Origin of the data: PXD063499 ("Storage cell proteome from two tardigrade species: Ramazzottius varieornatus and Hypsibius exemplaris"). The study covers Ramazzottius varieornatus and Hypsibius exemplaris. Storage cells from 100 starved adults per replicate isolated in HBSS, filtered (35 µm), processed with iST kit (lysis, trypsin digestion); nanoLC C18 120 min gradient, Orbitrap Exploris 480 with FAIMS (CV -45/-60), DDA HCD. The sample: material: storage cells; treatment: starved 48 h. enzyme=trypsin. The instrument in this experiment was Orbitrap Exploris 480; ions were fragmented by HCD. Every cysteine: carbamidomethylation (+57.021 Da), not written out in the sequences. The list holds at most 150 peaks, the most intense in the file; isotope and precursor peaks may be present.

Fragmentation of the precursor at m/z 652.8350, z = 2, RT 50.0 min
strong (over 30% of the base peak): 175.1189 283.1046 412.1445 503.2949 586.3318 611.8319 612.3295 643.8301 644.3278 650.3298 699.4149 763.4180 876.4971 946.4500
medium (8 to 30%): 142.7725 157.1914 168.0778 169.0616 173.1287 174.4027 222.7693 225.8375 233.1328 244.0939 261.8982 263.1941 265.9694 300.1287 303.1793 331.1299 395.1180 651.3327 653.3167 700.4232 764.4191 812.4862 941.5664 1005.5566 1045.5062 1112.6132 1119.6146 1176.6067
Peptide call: QGNEIIM(+15.99)TVQR, probability 99%
Modified residues: oxidation on M7 | Monoisotopic mass: 1303.6554 Da | Explained intensity: 68% | Bonds covered: 8 of 10 | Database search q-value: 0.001
Peak assignments: 175.1189 y1 | 303.1793 y2 | 503.2949 y4 | 650.3298 y5 | 763.4180 y6 | 876.4971 y7 | 1005.5566 y8 | 1176.6067 y10 | 300.1287 b3 | 586.3318 y5-CH4SO | 699.4149 y6-CH4SO | 1112.6132 y10-CH4SO | 168.0778 b2-H2O | 169.0616 b2-NH3 | 283.1046 b3-NH3 | 412.1445 b4-NH3 | 643.8301 prec-H2O^2 | 244.0939 internal NE | 644.3278 prec-H2O^2 isotope | 651.3327 y5 isotope | 700.4232 y6-CH4SO isotope | 764.4191 y6 isotope